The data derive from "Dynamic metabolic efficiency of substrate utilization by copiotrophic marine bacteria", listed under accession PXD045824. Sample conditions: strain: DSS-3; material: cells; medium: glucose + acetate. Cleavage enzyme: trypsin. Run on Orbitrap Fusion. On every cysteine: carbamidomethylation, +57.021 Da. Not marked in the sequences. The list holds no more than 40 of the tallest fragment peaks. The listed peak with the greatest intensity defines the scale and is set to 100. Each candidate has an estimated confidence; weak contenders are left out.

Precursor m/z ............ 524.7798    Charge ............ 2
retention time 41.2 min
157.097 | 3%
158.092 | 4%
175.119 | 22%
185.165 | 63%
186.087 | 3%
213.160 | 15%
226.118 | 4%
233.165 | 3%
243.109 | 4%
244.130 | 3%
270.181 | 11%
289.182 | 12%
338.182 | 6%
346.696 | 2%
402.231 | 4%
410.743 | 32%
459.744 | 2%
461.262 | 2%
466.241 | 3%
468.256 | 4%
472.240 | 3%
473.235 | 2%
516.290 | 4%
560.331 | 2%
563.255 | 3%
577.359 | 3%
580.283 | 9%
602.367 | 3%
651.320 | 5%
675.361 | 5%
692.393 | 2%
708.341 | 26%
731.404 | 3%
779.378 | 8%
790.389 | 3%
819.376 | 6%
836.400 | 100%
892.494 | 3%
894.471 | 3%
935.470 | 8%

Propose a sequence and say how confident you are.
LVGAGANQYR (confident)

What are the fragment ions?
* 175.119 = y1
* 338.182 = y2
* 466.241 = y3
* 580.283 = y4
* 651.320 = y5
* 708.341 = y6
* 779.378 = y7
* 836.400 = y8
* 935.470 = y9
* 213.160 = b2
* 270.181 = b3
* 158.092 = y1-NH3
* 563.255 = y4-NH3
* 819.376 = y8-NH3
* 185.165 = a2
* 157.097 = int(VG)
* 186.087 = int(AN)
* 243.109 = int(NQ)

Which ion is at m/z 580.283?
For m/z 580.283, the assignment is y4: the last 4 residues (NQYR), charge 1+.

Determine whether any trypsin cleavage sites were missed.
Zero.

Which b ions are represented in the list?
b2 and b3.